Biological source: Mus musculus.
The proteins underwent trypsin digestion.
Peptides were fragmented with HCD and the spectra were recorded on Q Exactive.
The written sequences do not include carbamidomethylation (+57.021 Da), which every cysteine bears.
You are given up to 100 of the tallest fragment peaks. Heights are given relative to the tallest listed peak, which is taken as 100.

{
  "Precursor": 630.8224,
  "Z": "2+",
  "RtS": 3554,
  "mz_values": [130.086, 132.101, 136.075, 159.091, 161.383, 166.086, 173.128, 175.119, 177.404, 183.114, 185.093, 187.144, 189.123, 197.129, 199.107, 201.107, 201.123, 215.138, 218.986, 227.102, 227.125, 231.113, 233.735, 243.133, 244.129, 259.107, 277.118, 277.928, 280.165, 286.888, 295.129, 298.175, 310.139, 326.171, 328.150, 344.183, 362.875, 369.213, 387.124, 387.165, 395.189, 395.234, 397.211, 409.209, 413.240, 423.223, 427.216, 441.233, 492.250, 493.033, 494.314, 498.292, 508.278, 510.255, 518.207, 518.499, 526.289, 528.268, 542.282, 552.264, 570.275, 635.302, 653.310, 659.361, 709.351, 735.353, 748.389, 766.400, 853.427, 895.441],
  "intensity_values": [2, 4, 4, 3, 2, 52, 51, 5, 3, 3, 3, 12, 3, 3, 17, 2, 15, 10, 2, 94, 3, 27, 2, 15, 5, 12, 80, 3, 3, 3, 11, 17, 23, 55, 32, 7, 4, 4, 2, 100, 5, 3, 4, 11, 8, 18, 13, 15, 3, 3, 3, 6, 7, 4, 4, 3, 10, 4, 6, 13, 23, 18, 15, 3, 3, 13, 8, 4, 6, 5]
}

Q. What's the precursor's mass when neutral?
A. Using (m/z − 1.00728) × 2, the mass is 1259.630 Da.

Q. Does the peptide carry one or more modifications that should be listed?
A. No, none.

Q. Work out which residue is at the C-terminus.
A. Phenylalanine (F).

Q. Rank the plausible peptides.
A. SLPEVPETIEF (confidence 99%)

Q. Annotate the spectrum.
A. 166.086 = y1+ | 295.129 = y2+ | 735.353 = y6+ | 201.123 = b2+ | 298.175 = b3+ | 427.216 = b4+ | 526.289 = b5+ | 853.427 = b8+ | 277.118 = y2-H2O+ | 183.114 = b2-H2O+ | 280.165 = b3-H2O+ | 409.209 = b4-H2O+ | 508.278 = b5-H2O+ | 173.128 = a2+ | 498.292 = a5+ | 310.139 = internal-PET-H2O | 326.171 = internal-PEV | 328.150 = internal-PET | 344.183 = internal-ETI | 423.223 = internal-PEVP | 441.233 = internal-PETI | 552.264 = internal-PEVPE | 570.275 = internal-PETIE | 653.310 = internal-PEVPET

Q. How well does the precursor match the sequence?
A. The theoretical m/z is 630.8215, which gives an error of +1.4 ppm.

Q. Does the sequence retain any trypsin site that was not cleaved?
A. No site was missed.